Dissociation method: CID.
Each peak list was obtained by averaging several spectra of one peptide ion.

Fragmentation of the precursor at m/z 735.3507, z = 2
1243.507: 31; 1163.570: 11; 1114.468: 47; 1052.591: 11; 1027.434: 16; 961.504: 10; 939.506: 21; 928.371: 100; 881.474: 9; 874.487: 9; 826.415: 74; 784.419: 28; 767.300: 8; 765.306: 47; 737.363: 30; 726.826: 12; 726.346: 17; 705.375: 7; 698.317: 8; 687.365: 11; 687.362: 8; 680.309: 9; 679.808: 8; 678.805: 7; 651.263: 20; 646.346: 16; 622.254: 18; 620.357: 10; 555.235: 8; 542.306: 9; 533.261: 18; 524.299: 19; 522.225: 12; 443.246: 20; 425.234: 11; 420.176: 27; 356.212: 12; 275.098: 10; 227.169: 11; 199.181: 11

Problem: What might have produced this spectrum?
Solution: LLESVYNEMTDR
Conf.: 99%

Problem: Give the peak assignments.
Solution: 199.18 (a2) | 227.17 (b2) | 356.21 (b3) | 425.23 (b4-H2O) | 443.25 (b4) | 522.23 (y4) | 524.30 (b5-H2O) | 542.31 (b5) | 622.25 (y10++) | 651.26 (y5) | 678.81 (y11++) | 687.37 (b6-H2O) | 705.38 (b6) | 726.35 (parent-H2O++) | 726.83 (parent-NH3++) | 765.31 (y6) | 928.37 (y7) | 1027.43 (y8) | 1114.47 (y9) | 1243.51 (y10)